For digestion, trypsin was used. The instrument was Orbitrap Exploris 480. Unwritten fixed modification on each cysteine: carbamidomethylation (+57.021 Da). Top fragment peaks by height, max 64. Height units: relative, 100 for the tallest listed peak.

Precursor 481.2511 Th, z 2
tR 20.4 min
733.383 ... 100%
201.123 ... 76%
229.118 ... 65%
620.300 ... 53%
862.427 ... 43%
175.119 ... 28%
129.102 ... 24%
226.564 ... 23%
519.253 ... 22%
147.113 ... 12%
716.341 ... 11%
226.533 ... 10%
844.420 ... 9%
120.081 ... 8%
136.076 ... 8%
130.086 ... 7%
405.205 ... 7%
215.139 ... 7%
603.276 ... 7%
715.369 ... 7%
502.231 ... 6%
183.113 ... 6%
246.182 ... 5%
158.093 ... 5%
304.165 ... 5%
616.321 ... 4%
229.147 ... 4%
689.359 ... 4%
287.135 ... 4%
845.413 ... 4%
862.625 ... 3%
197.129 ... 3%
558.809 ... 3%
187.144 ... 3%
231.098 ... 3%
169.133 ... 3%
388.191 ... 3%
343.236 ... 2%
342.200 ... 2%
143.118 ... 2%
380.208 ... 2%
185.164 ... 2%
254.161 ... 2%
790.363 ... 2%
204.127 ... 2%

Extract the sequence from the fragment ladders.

The precursor m/z of 481.2511 at charge 2+ translates to a neutral mass of 960.488 Da.

Here is the y series, read from the C-terminus and starting from water plus a proton (19.018):
y1 175.119: +156.101 = R
y2 304.165: +129.046 = E
y3 405.205: +101.040 = T
y4 519.253: +114.048 = N
y5 620.300: +101.047 = T
y6 733.383: +113.083 = L/I
y7 862.427: +129.044 = E
Difference between MH+ and the last y ion: 99.07 = V

b ladder, starting at 1.007 for a proton, read from the N-terminus:
b2 229.118: +228.111 = a gap that may be D + L/I, or E + V, or M + P (this step gives no order)
b3 342.200: +113.082 = L/I

The match is the peptide VELTNTER. Its calculated mass is 960.488 Da. The steps do not tell L from I, so the letters chosen there are not shown by the ladders.

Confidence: 0.99
Fragment matches:
- 175.119: y1
- 304.165: y2
- 405.205: y3
- 519.253: y4
- 620.300: y5
- 733.383: y6
- 862.427: y7
- 229.118: b2
- 342.200: b3
- 158.093: y1-NH3
- 287.135: y2-NH3
- 502.231: y4-NH3
- 603.276: y5-NH3
- 715.369: y6-H2O
- 844.420: y7-H2O
- 201.123: a2
- 187.144: LT-CO internal
- 197.129: LT-H2O internal
- 215.139: LT internal
- 231.098: TE internal